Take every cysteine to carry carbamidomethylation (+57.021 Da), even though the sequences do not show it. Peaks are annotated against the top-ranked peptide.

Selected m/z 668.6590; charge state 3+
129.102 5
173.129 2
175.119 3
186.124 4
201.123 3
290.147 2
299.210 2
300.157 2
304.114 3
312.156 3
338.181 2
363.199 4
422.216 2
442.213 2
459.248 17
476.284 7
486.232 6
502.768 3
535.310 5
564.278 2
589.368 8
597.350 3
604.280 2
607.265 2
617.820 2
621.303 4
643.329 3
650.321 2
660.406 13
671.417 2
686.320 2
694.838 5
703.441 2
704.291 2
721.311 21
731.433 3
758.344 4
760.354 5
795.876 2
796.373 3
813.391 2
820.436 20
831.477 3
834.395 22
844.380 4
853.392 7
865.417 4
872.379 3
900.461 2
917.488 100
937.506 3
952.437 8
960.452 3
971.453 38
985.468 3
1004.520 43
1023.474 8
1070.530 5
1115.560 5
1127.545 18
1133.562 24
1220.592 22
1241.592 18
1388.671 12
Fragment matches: 175.119 (y1), 290.147 (y2), 607.265 (y5), 721.311 (y6), 834.395 (y7), 971.453 (y8), 486.232 (y8++), 1070.530 (y9), 1127.545 (y10), 564.278 (y10++), 1241.592 (y11), 621.303 (y11++), 1388.671 (y12), 694.838 (y12++), 760.354 (y13++), 795.876 (y14++), 853.392 (y15++), 186.124 (b2), 299.210 (b3), 704.291 (y6-NH3), 686.320 (y12-NH3++), 844.380 (y15-H2O++), 300.157 (int IDA), 796.373 (y14++ 13C)
Candidate sequences:
1) GKIDAMFNGVHINSTEDR (confidence 99%)
Theoretical neutral mass: 2002.9531 Da
Cleavages seen: 14 of 17
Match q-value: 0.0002
Order not fixed by the main ion series: G1-K2, S14-E16
Likely co-fragmented peptide: LSESPCALITSR (2+), giving 201.123 (b2), 363.199 (y3), 476.284 (y4), 589.368 (y5), 660.406 (y6), 820.436 (y7), 917.488 (y8), 1004.520 (y9), 1133.562 (y10), 1220.592 (y11)

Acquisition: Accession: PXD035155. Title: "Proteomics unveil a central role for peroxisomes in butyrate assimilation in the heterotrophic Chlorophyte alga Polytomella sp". Sample origin: Polytomella sp. SAG 198.80. Total cell proteins stacked in 12% SDS-PAGE, in-gel trypsin digestion; nanoLC-MS/MS on Ultimate 3000 RSLCnano with C18 column (80 min gradient) and Q Exactive HF; label-free MS1 quantification. The sample: strain: SAG 198.80; material: cells; medium: HBP medium with butyrate (1 gC/L); time: exponential growth phase. Proteins were digested with trypsin. Instrument = Q Exactive HF.